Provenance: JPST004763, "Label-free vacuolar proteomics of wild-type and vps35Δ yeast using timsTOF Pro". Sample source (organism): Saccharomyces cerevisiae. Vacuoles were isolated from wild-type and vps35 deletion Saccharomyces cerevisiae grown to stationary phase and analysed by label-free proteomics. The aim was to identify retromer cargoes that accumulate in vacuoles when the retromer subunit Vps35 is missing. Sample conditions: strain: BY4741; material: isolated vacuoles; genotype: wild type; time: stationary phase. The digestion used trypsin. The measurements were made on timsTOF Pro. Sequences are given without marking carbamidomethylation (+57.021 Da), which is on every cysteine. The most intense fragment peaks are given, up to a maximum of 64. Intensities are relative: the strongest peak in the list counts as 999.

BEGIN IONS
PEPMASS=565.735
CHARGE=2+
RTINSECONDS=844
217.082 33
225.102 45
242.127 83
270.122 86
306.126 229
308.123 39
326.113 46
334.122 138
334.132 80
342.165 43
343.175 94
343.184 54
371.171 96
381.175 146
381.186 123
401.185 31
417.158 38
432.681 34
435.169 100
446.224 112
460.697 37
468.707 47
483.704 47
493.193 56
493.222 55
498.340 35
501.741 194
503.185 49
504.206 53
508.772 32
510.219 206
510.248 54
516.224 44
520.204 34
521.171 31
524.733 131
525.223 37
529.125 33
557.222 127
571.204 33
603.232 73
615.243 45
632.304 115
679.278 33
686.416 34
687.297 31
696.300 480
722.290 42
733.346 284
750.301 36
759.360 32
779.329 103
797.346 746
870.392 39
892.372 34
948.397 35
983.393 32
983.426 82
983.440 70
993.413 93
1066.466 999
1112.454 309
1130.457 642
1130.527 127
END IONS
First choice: M(+15.99)WTWESM(+15.99)K
Conf.: 0.99
Calculated monoisotopic mass: 1129.4573 Da
Explained intensity: 54%
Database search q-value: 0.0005
From protein: Intermembrane lipid transfer protein VPS13 (VPS13, Q07878)
Species: Saccharomyces cerevisiae
Residues whose order the peaks leave open: S6-K8
Assigned peaks: y(6) 797.346, precursor 1130.457, y(5) 696.300, y(6)-CH4SO 733.346, a(2) 306.126, y(4) 510.219, y(3) 381.175, b(2) 334.122, precursor-NH3^2+ 557.222, y(5)-CH4SO 632.304, y(4)-CH4SO 446.224, y(6)-H2O 779.329, b(3) 435.169, b(3)-CH4SO 371.171, b(2)-CH4SO 270.122, y(7) 983.426, b(4)-H2O 603.232, y(4)-NH3 493.193, internal TWES 504.206, y(7)-NH3^2+ 483.704, a(5) 722.290, b(3)-H2O 417.158, b(5) 750.301, y(5)-NH3 679.278